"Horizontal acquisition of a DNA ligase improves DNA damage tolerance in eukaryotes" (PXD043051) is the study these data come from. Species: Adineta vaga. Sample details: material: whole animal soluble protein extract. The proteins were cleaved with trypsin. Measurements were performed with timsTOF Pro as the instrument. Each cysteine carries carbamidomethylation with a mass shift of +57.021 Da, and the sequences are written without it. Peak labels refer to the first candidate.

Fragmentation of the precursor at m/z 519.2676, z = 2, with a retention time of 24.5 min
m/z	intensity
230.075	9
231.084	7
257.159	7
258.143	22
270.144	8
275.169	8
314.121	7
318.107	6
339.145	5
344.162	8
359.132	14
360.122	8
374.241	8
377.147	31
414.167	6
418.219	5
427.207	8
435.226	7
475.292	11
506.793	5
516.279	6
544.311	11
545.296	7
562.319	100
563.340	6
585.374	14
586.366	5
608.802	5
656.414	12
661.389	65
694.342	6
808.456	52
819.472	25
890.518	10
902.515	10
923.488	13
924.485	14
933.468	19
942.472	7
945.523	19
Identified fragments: 230.075 [b2+], 257.159 [y2-H2O+], 258.143 [y2-NH3+], 275.169 [y2+], 359.132 [b3-H2O+], 360.122 [b3-NH3+], 374.241 [y3+], 377.147 [b3+], 435.226 [FVST internal], 475.292 [y4+], 544.311 [y5-H2O+], 545.296 [y5-NH3+], 562.319 [y5+], 661.389 [y6+], 808.456 [y7+], 923.488 [y8+], 924.485 [y8+ isotope]
Putative peptide: NDFVSTVQK, 99%
Modified residues: none | Calculated mass: 1036.5189 Da | Error: +1.7 ppm | Cleavages seen: 7 of 8 | Measured neutral mass: 1036.521 Da | Order taken from the database: Q8-K9